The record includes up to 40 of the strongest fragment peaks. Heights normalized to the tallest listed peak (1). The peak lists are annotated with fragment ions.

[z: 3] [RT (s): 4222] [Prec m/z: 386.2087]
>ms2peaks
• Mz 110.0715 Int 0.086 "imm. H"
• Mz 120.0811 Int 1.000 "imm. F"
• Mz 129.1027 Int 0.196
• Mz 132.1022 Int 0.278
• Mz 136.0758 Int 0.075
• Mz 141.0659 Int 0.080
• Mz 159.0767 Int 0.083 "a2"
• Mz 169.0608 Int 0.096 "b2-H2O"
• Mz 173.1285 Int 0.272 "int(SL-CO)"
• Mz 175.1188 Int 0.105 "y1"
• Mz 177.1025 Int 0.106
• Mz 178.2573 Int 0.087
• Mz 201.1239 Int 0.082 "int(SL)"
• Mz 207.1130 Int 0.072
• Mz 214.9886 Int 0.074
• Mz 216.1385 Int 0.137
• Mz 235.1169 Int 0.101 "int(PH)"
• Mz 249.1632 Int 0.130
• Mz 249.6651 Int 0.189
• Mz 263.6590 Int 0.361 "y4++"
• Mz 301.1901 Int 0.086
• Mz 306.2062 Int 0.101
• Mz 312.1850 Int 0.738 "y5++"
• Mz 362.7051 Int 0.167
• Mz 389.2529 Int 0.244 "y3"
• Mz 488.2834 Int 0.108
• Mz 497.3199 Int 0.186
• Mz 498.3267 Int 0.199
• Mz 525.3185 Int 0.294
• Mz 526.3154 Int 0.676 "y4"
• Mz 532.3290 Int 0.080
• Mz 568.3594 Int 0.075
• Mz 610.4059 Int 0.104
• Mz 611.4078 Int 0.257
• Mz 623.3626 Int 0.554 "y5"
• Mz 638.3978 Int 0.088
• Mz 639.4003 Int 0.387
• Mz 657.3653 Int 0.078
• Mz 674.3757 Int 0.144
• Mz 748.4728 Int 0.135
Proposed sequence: EGFSLPHLTR 90%
Modified residues: none
Calculated mass: 1155.6037 Da
Precursor mass error: +0.5 ppm
Bond coverage: 4 of 9
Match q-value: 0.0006
Source protein: Actin-related protein 2 (ACTR2, P61160)
Position in protein: 171-180
Observed mass: 1155.604 Da
Order taken from the database: E1-L5, L8-T9

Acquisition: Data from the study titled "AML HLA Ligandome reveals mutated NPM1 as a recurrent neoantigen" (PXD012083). The sample comes from Homo sapiens. Sample details: clinical group: acute myeloid leukemia; extract: HLA-bound peptides (immunoprecipitation). No digest: the peptides were measured without adding a protease. Fragmented by HCD.